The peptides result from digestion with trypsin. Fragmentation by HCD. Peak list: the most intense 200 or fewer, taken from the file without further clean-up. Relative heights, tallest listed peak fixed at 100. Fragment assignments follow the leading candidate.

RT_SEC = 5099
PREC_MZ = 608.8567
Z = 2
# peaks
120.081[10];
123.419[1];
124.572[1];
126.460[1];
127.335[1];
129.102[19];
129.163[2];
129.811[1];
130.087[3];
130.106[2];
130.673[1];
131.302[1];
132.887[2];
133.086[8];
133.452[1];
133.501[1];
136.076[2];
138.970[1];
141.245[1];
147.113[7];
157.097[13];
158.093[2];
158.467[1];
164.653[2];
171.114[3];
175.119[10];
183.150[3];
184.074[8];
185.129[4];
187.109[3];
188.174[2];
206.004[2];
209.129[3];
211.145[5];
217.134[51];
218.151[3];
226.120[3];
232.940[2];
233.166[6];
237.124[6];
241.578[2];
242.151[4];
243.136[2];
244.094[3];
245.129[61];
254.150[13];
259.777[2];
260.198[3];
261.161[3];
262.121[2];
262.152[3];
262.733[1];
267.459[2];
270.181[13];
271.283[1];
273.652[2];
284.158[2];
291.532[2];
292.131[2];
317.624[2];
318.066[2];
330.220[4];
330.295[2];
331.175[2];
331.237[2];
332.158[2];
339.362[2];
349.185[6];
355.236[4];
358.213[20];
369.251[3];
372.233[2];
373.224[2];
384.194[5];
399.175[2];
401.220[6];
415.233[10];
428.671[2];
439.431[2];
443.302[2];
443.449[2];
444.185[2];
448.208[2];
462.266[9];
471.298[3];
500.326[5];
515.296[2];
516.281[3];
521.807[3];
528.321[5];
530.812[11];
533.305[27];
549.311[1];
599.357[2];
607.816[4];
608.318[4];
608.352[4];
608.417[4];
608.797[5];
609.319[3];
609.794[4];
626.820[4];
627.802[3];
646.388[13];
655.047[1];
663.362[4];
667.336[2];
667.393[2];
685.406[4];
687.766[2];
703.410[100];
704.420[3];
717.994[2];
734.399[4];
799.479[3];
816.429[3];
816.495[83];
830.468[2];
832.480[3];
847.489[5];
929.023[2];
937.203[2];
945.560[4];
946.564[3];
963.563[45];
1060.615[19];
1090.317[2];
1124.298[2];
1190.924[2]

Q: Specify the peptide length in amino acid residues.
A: The peptide is 11 residues long.

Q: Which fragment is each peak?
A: 175.12 is y1 | 262.15 is y2 | 349.19 is y3 | 462.27 is y4 | 533.31 is y5 | 646.39 is y6 | 703.41 is y7 | 816.50 is y8 | 963.56 is y9 | 1060.62 is y10 | 530.81 is y10++ | 157.10 is b1 | 254.15 is b2 | 401.22 is b3 | 158.09 is y1-NH3 | 331.18 is y3-H2O | 332.16 is y3-NH3 | 515.30 is y5-H2O | 516.28 is y5-NH3 | 685.41 is y7-H2O | 945.56 is y9-H2O | 521.81 is y10-H2O++ | 129.10 is a1 | 373.22 is a3 | 171.11 is LG internal | 185.13 is LA internal | 217.13 is PF-CO internal | 233.17 is FL-CO internal | 242.15 is GLA internal | 245.13 is PF internal | 261.16 is FL internal | 355.24 is LGLA internal | 358.21 is PFL internal | 415.23 is PFLG internal | 528.32 is PFLGL internal | 599.36 is PFLGLA internal | 120.08 is F immonium | 704.42 is y7 13C | 946.56 is y9-H2O 13C

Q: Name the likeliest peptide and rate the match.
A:
1. [+43.0058]-LPFLGLALSSR - 0.99

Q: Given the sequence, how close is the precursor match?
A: Referenced to the computed m/z of 608.8561, the error is +1.1 ppm.

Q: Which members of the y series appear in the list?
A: y1, y2, y3, y4, y5, y6, y7, y8, y9 and y10.

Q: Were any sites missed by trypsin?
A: It has none.

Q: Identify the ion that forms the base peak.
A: Peak m/z 703.410 -> y7: the last 7 residues (GLALSSR), charge 1+.